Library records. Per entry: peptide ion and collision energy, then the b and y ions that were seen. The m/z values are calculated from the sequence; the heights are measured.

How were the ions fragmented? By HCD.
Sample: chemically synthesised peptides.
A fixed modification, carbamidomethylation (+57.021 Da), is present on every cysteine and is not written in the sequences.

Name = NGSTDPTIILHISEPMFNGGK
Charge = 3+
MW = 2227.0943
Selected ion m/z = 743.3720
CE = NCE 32
	147.113:0.07 y1
	172.072:0.67 b2
	204.134:0.08 y2
	259.104:0.20 b3
	261.156:0.19 y3
	360.151:0.02 b4
	375.199:0.23 y4
	375.684:0.05 y7^2
	475.178:0.06 b5
	522.267:0.18 y5
	608.793:0.20 y11^2
	665.335:0.08 y12^2
	721.877:0.14 y13^2
	750.360:0.77 y7
	778.419:0.11 y14^2
	828.943:0.12 y15^2
	877.469:1.00 y16^2
	879.403:0.12 y8
	934.982:0.18 y17^2
	966.435:0.70 y9
	985.506:0.16 y18^2
	1029.022:0.08 y19^2
	1057.533:0.05 y20^2
	1079.519:0.41 y10
	1216.578:0.50 y11
	1329.662:0.30 y12
	1442.746:0.13 y13
	1555.830:0.02 y14
$$$$

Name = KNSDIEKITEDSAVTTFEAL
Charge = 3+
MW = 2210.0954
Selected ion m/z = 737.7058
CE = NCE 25
	132.102:0.52 y1
	203.139:0.79 y2
	332.182:0.07 y3
	558.288:0.06 b5
	681.345:0.13 y6
	687.331:0.07 b6
	716.352:0.36 b13^2
	765.886:0.71 b14^2
	816.410:0.46 b15^2
	866.934:0.62 b16^2
	940.468:0.30 b17^2
	941.470:0.15 y17^2
	1004.989:1.00 b18^2
	1040.508:0.36 b19^2
$$$$

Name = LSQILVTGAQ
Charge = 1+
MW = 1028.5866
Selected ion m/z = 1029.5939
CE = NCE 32
	147.076:0.20 y1
	201.123:0.07 b2
	218.114:0.09 y2
	275.135:0.09 y3
	329.182:1.00 b3
	376.183:0.25 y4
	442.266:0.96 b4
	475.251:0.15 y5
	555.350:0.35 b5
	588.335:0.05 y6
	654.419:0.06 b6
	812.488:0.06 b8
$$$$